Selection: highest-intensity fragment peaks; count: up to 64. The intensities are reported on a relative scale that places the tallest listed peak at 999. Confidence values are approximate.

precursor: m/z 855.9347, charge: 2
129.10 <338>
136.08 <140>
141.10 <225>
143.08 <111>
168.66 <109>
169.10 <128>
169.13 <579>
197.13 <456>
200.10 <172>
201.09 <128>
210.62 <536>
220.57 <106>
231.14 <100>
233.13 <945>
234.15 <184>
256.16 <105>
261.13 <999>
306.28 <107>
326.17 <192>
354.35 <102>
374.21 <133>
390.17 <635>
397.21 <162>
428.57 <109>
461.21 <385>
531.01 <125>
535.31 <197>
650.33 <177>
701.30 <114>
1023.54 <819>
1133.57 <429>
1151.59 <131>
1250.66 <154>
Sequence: M(+15.99)LEAVQPYIDTSISK - 0.99
Monoisotopic mass: 1709.8546 Da; Intensity explained: 66%; Bond coverage: 8 of 14; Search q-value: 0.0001; Precursor neutral mass: 1709.855 Da; Residues whose order the peaks leave open: M1-L2, P7-I9, T11-I13, S14-K15
Peak annotations: 129.10 y1-H2O, 136.08 imm Y, 197.13 b2-CH4SO, 201.09 int EA, 233.13 a2, 234.15 y2, 261.13 b2, 326.17 b3-CH4SO, 374.21 int PYI, 390.17 b3, 397.21 b4-CH4SO, 461.21 b4, 535.31 y5, 650.33 y6, 1023.54 y9, 1151.59 y10, 1250.66 y11

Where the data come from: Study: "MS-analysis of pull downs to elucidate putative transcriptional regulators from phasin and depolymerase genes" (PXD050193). The sample is from Cupriavidus necator H16. Conditions of this sample: strain: Re2058/pCB113 (derived from H16); material: promoter pull-down eluate from crude protein extract; medium: mineral salts medium with canola oil and urea; treatment: promoter DNA pull-down. The enzyme used for digestion was trypsin. Run on Q Exactive HF. Processing: isotope clusters collapsed and converted to charge 1; other peaks left as measured.